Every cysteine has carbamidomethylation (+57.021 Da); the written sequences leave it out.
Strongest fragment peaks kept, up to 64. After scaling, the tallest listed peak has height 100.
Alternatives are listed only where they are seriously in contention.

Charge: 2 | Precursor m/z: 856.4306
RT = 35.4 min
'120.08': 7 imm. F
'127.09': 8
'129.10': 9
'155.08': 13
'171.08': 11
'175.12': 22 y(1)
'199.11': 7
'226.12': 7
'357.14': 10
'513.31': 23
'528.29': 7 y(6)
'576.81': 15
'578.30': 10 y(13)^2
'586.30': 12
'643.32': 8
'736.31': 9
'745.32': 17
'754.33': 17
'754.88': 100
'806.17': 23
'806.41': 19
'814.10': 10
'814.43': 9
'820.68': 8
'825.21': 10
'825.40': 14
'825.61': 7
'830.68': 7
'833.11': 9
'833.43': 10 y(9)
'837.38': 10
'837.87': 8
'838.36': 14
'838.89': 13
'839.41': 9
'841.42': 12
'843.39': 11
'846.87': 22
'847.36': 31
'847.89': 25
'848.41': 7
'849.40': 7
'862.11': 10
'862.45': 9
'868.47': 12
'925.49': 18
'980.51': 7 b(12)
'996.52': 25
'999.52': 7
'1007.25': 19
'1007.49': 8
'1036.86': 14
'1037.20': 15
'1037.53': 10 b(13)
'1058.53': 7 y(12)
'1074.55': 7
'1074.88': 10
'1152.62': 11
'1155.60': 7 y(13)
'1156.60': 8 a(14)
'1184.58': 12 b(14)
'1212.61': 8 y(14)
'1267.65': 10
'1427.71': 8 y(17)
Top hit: GARGSAGPPGATGFPGAAGR
ID confidence: good, 90%
PTMs: none | Molecular formula: C72H114N26O23 | Calculated mass: 1710.8550 Da | Error: -4.9 ppm | Cleavages seen: 9 of 19 | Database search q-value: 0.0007 | Protein match: Collagen alpha-1(I) chain (COL1A1, P02452) | Location: 863-882 | Order not shown by the fragments: G1-R3, G4-A6, P9-A11, P15-G19

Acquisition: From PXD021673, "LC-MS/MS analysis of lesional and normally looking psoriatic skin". The biological material was derived from Homo sapiens. The digestion used trypsin. Spectra from Q Exactive, fragmentation method HCD.